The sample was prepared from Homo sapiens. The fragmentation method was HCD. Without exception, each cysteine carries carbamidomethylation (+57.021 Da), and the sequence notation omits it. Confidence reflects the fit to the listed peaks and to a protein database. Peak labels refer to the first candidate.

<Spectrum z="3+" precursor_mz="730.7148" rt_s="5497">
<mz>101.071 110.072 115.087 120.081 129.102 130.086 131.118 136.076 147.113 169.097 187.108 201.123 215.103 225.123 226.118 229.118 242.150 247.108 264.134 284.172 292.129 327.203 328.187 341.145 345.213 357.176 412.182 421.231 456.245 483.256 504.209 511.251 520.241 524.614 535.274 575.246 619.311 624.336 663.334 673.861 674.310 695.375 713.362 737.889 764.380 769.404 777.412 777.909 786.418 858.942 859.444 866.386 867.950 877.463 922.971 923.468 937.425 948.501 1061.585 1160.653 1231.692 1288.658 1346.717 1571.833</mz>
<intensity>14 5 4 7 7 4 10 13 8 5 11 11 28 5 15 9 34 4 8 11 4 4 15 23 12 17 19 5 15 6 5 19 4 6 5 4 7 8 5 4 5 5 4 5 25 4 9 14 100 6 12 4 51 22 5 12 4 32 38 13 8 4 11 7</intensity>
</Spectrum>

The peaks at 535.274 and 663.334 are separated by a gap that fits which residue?
The observed gap, 128.060, agrees with the residue mass of glutamine (Q), 128.059.

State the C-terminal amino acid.
K, lysine.

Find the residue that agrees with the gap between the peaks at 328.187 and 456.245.
They sit 128.058 apart, and that matches glutamine (Q) (residue mass 128.059).

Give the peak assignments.
mz,ion
147.113,y1 +K
284.172,y2 +H
421.231,y3 +H
535.274,y4 +N
663.334,y5 +Q
764.380,y6 +T
877.463,y7 +L
948.501,y8 +A
1061.585,y9 +L
1160.653,y10 +V
1231.692,y11 +A
1346.717,y12 +D
673.861,y12^2
737.889,y13^2 +Q
1571.833,y14 +P
786.418,y14^2
867.950,y15^2 +Y
215.103,b2 +VD
328.187,b3 +L
456.245,b4 +Q
619.311,b5 +Y
129.102,y1-H2O
130.086,y1-NH3
777.412,y14-H2O^2
777.909,y14-NH3^2
858.942,y15-H2O^2
922.971,y16-H2O^2
923.468,y16-NH3^2
187.108,a2
201.123,int(DL-CO)
226.118,int(PQ)
229.118,int(DL)
242.150,int(LQ)
264.134,int(QY-CO)
292.129,int(QY)
341.145,int(PQD)
357.176,int(DLQ)
412.182,int(PQDA)
504.209,int(YPQD)
511.251,int(PQDAV)
520.241,int(DLQY)
624.336,int(PQDAVL)
101.071,Imm-Q
110.072,Imm-H
136.076,Imm-Y

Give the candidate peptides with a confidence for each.
VDLQYPQDAVLALTQNHHK 0.99

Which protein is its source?
Inter-alpha-trypsin inhibitor heavy chain H1 (ITIH1, P19827), residues 483 to 501.

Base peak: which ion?
The peak at m/z 786.418 comes from y14^2, that is, the last 14 residues (PQDAVLALTQNHHK), charge 2+.